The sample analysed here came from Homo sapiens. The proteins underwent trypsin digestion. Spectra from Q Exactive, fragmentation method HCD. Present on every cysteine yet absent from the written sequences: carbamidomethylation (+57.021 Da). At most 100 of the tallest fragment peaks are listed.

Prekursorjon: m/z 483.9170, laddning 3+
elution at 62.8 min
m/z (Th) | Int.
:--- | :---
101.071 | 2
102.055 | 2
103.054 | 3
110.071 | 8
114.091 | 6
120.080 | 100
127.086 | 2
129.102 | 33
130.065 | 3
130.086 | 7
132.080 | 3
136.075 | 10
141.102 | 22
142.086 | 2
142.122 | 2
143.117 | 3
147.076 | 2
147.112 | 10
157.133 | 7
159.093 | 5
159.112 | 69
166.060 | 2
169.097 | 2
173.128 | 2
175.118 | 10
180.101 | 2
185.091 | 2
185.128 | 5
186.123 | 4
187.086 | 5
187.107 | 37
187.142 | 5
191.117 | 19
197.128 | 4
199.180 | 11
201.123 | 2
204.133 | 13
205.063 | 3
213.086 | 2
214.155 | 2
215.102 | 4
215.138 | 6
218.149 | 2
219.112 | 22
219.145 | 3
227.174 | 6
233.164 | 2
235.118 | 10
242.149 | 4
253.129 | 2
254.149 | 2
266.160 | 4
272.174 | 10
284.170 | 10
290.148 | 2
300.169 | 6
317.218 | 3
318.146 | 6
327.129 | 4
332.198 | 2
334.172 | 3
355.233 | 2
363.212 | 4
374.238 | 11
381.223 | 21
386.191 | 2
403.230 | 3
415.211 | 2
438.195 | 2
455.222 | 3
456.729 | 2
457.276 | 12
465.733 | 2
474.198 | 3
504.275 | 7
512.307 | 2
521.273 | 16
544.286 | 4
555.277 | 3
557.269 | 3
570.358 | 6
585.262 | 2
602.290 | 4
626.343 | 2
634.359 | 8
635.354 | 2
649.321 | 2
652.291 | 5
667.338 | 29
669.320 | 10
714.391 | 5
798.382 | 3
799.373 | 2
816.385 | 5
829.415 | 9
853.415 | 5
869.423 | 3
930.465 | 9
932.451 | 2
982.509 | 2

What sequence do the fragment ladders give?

The precursor m/z of 483.9170 at charge 3+ translates to a neutral mass of 1448.729 Da.

Reading the y ions from the C-terminus, with water plus a proton (19.018) as the start:
y1 147.112: +128.094 = K
y2 204.133: +57.021 = G
y3 317.218: +113.085 = L/I
y4 374.238: +57.020 = G
y5 521.273: +147.035 = M(+15.99)
y6 634.359: +113.086 = L/I
MH+ - last y ion: 815.38 = a gap (residues unknown)

b ions, from the N-terminus, starting at a proton (1.007):
b2 215.102: +214.095 = tentatively D + V, order unknown
b ion 555.277: +340.175 = a gap (residues unknown)
b ion 669.320: +114.043 = N
b ion 816.385: +147.065 = F

The steps fix <gap 214.095><gap 340.175>NFLM(ox)GLGK, where a mass stands for residues that they leave open. Mass does not tell L from I, so L stands for either.

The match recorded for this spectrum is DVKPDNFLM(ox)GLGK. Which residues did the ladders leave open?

214.095 Da is DV, whose residues add up to 214.095.
340.175 Da is KPD, whose residues add up to 340.175.
Peptide mass: 1448.733 Da (calculated).

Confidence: 99%
Labelled peaks: 120.080 [immonium F], 129.102 [y1-H2O], 130.086 [y1-NH3], 147.112 [y1], 159.112 [y3++], 185.091 [internal PD-CO], 186.123 [y2-H2O], 187.107 [a2], 204.133 [y2], 205.063 [internal M(ox)G], 213.086 [internal PD], 215.102 [b2], 317.218 [y3], 318.146 [internal LM(ox)G], 327.129 [internal PDN], 374.238 [y4], 455.222 [internal KPDN], 456.729 [b8-NH3++], 457.276 [y5-CH4SO], 474.198 [internal PDNF], 521.273 [y5], 555.277 [b5], 570.358 [y6-CH4SO], 634.359 [y6], 652.291 [b6-NH3], 669.320 [b6], 798.382 [b7-H2O], 816.385 [b7]